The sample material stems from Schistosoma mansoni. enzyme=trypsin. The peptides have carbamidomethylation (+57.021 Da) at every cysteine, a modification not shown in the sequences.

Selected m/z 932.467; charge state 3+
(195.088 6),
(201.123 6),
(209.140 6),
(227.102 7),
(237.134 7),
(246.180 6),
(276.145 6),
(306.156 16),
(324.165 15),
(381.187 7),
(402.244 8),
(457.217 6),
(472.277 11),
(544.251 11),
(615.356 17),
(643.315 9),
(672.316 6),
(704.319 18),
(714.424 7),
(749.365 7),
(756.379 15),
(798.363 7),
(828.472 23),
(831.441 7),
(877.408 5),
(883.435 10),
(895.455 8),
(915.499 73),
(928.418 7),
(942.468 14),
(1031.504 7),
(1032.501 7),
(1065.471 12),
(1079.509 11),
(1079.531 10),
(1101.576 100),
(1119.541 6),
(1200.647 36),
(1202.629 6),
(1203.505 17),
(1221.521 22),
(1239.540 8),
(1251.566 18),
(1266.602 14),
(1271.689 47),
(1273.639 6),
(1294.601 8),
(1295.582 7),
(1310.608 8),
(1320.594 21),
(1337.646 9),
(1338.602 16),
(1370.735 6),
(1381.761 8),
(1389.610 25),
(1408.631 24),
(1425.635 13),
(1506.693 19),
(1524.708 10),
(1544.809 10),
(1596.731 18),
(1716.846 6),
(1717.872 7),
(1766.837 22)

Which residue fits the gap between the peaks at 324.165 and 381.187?
Taking the difference yields 57.022, in agreement with glycine (G), residue mass 57.021.

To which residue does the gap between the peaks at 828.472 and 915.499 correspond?
Delta = 87.027; match: serine (S) (residue mass 87.032).

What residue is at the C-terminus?
That is arginine (R).

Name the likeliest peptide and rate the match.
  SVHGYVIGEHGDSSVAVWSNVNVAGVR, probability 99%

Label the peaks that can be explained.
mz,ion
195.09,internal HG
209.14,internal VH-28
237.13,internal VH
306.16,b3-18
324.17,b3
381.19,b4
402.24,y4
457.22,internal VHGY
544.25,b5
615.36,y6
643.32,b6
704.32,b14-18^2
714.42,y7
798.36,b16^2
828.47,y8
915.50,y9
942.47,b9
1079.53,b10
1101.58,y10
1200.65,y11
1251.57,b12
1271.69,y12
1310.61,a13
1320.59,b13-18
1338.60,b13
1370.74,y13
1425.64,b14
1506.69,b15-18
1524.71,b15
1544.81,y15
1716.85,y17